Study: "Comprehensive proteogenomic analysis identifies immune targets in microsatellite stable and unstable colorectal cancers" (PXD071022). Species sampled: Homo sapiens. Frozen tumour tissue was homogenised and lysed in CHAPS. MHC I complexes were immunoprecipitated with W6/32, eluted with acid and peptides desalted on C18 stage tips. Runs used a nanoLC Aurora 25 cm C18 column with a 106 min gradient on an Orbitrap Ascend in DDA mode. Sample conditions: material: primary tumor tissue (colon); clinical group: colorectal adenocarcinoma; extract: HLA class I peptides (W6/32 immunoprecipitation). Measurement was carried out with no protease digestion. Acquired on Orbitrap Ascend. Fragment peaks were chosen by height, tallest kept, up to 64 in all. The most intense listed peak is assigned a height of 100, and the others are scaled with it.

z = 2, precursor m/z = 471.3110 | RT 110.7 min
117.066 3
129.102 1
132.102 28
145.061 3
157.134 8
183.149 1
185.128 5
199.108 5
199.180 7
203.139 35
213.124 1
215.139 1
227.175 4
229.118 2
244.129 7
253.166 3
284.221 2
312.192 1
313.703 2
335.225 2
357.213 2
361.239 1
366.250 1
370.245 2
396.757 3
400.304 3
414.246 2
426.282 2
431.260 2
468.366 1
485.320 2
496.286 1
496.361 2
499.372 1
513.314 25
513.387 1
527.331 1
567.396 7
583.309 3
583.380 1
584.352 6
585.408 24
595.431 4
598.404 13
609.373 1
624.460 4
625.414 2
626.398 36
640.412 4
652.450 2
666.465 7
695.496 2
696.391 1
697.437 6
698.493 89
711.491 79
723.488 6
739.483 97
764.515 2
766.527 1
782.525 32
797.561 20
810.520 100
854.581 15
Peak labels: y1 +L 132.102, y2 +A 203.139, y5 +RLL 585.408, y6 +L 698.493, y7 +V 797.561, y8 +G 854.581, b2 +SG 145.061, b3 +V 244.129, b4 +L 357.213, b5 +R 513.314, b6 +L 626.398, b6^2+ 313.703, b7 +L 739.483, b7^2+ 370.245, b8 +A 810.520, y2-H2O 185.128, b5-NH3 496.286, b6-NH3 609.373, b7-H2O^2+ 361.239, b8-H2O^2+ 396.757, a2 117.066, a5 485.320, a6 598.404, a7 711.491, a8 782.525, internal LL-CO 199.180, internal LL 227.175, internal GVLR 426.282, internal LRLL 496.361
Possible sequences:
  SGVLRLLAL [99%]
Matched intensity: 86%; Backbone bonds with an ion: 8 of 8; Taxon: Homo sapiens; Observed mass: 940.607 Da; Order not shown by the fragments: none